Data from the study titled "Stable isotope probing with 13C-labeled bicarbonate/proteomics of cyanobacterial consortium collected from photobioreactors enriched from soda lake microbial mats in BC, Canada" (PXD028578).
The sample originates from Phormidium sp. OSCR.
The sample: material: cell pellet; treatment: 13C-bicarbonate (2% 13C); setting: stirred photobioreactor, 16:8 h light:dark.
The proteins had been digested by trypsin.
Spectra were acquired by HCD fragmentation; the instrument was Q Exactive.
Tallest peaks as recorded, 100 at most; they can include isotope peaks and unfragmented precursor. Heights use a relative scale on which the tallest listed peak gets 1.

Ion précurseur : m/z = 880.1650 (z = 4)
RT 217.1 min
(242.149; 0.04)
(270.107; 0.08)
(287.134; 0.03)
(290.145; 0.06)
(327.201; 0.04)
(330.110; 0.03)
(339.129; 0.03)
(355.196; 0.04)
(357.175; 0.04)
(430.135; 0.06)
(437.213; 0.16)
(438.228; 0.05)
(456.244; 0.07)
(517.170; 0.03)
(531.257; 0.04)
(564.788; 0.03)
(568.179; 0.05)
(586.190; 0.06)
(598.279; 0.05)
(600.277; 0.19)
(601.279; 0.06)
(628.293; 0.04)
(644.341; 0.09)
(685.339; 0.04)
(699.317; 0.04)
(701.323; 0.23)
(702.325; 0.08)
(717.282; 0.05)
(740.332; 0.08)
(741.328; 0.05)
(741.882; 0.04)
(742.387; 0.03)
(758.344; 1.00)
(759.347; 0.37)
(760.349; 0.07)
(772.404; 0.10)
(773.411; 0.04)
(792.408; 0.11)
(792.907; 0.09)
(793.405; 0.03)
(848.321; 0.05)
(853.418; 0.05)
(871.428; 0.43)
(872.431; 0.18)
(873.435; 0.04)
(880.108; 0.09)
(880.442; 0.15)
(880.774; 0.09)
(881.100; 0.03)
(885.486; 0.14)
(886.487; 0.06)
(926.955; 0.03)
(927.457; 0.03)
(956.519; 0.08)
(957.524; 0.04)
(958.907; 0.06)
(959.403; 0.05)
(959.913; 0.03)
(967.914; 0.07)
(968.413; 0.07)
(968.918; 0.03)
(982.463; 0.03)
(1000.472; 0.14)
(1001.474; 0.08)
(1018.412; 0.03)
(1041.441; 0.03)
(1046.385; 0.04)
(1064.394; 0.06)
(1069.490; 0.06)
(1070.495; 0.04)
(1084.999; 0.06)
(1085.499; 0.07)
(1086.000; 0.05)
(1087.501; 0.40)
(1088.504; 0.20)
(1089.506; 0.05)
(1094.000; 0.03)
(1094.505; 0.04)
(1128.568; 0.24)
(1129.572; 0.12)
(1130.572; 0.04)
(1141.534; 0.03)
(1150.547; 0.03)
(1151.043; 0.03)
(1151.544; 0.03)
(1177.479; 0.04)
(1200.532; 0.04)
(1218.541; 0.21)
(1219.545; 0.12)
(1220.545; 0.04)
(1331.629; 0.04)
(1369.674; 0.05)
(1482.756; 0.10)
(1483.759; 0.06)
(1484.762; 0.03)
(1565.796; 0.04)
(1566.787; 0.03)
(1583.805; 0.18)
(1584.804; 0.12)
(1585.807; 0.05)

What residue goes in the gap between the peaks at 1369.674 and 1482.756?
Subtraction gives 113.082, which matches the residue mass of leucine or isoleucine (L/I) (113.084).

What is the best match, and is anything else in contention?
1) MKEAALQIAGDPSGITPGDC(+57.02)SSLMSEIGTYFDR (prob. 0.99)

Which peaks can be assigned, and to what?
int LQ at 242.149 | int GDP at 270.107 | y2 at 290.145 | int PSGI at 355.196 | int IAGD at 357.175 | int PGDC(+57.02) at 430.135 | y3 at 437.213 | int PSGIT at 456.244 | int PGDC(+57.02)S at 517.170 | b5 at 531.257 | b11++ at 564.788 | y4 at 600.277 | y4 iso1 at 601.279 | b6 at 644.341 | b14++ at 685.339 | y5 at 701.323 | y5 iso1 at 702.325 | y6-H2O at 740.332 | b15++ at 741.882 | b15++ iso1 at 742.387 | y6 at 758.344 | y6 iso1 at 759.347 | y6 iso2 at 760.349 | b7 at 772.404 | b7 iso1 at 773.411 | b16++ at 792.408 | b16++ iso1 at 792.907 | b16++ iso2 at 793.405 | y7-H2O at 853.418 | y7 at 871.428 | y7 iso1 at 872.431 | y7 iso2 at 873.435 | b8 at 885.486 | b8 iso1 at 886.487 | b19++ at 926.955 | b19++ iso1 at 927.457 | b9 at 956.519 | b9 iso1 at 957.524 | y17-H2O++ at 958.907 | y17-H2O++ iso1 at 959.403 | y17-H2O++ iso2 at 959.913 | y17++ at 967.914 | y17++ iso1 at 968.413 | y17++ iso2 at 968.918 | y8-H2O at 982.463 | y8 at 1000.472 | y8 iso1 at 1001.474 | y9-H2O at 1069.490 | y9-H2O iso1 at 1070.495 | b22-H2O++ at 1084.999 | b22-H2O++ iso1 at 1085.499 | b22-H2O++ iso2 at 1086.000 | y9 at 1087.501 | y9 iso1 at 1088.504 | y9 iso2 at 1089.506 | b22++ at 1094.000 | b22++ iso1 at 1094.505 | b11 at 1128.568 | b11 iso1 at 1129.572 | b11 iso2 at 1130.572 | b23-H2O++ at 1141.534 | b23++ at 1150.547 | b23++ iso1 at 1151.043 | b23++ iso2 at 1151.544 | y10-H2O at 1200.532 | y10 at 1218.541 | y10 iso1 at 1219.545 | y10 iso2 at 1220.545 | y11 at 1331.629 | b14 at 1369.674 | b15 at 1482.756 | b15 iso1 at 1483.759 | b15 iso2 at 1484.762 | b16-H2O at 1565.796 | b16-H2O iso1 at 1566.787 | b16 at 1583.805 | b16 iso1 at 1584.804 | b16 iso2 at 1585.807

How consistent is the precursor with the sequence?
theoretical_mz=880.1626; error=+2.8 ppm.

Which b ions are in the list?
b5, b6, b7, b8, b9, b11, b14, b15, b16, b19, b22 and b23.

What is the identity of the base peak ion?
The identity of the m/z 758.344 peak is y6: the last 6 residues (GTYFDR), charge 1+.